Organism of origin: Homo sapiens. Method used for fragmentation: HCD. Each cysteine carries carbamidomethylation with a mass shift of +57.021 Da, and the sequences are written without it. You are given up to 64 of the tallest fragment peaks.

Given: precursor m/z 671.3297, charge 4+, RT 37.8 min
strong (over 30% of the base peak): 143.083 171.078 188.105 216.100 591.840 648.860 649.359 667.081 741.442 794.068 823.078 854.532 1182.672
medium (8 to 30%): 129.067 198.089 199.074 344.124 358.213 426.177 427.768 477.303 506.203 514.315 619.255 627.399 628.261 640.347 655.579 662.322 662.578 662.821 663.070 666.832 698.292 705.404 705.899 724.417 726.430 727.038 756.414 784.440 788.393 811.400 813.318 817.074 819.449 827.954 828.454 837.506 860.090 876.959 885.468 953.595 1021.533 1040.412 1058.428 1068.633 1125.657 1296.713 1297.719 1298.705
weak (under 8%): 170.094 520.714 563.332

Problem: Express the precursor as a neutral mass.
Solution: M = (m/z − 1.00728) × 4 = 2681.290 Da.

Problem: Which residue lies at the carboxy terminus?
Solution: K = lysine.

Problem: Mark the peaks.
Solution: {"y3 +PNK": 358.213, "y4 +R": 514.315, "y5 +L": 627.399, "y6 +N": 741.442, "y7 +I": 854.532, "y7++": 427.768, "y8 +V": 953.595, "y8++": 477.303, "y9 +D": 1068.633, "y10 +G": 1125.657, "y10++": 563.332, "y11 +G": 1182.672, "y11++": 591.840, "y12 +N": 1296.713, "y12++": 648.860, "y13++ +L": 705.404, "y15++ +GT": 784.440, "y16++ +S": 827.954, "y17++ +N(deam)": 885.468, "y20++ +SGQ": 1021.533, "y21+++ +H": 727.038, "y24+++ +GGS": 794.068, "y25+++ +S": 823.078, "b2 +NT": 216.100, "y6-NH3": 724.417, "y7-NH3": 837.506, "y12-NH3++": 640.347, "y16-NH3++": 819.449, "y17-NH3++": 876.959, "b2-H2O": 198.089, "b2-NH3": 199.074, "b11-NH3++": 506.203, "b14-H2O++": 628.261, "a2": 188.105, "prec-H2O++++": 666.832, "prec-NH3++++": 667.081, "internal NGGD": 344.124, "y12++ M+1": 649.359, "y13++ M+1": 705.899, "y16++ M+1": 828.454, "y12 M+1": 1297.719}

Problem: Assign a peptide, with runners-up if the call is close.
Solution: NTSGGSHSGQN(deam)SGTLNGGDVINLRPNK
Confidence in the match: 90%

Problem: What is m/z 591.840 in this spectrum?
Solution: The peak at m/z 591.840 is y11++: the last 11 residues (GGDVINLRPNK), charge 2+.

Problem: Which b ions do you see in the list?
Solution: b2.

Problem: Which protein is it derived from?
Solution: Ras-related protein Rab-23 (RAB23, Q9ULC3), residues 195 to 221.

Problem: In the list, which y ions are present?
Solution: y3, y4, y5, y6, y7, y8, y9, y10, y11, y12, y13, y15, y16, y17, y20, y21, y24 and y25.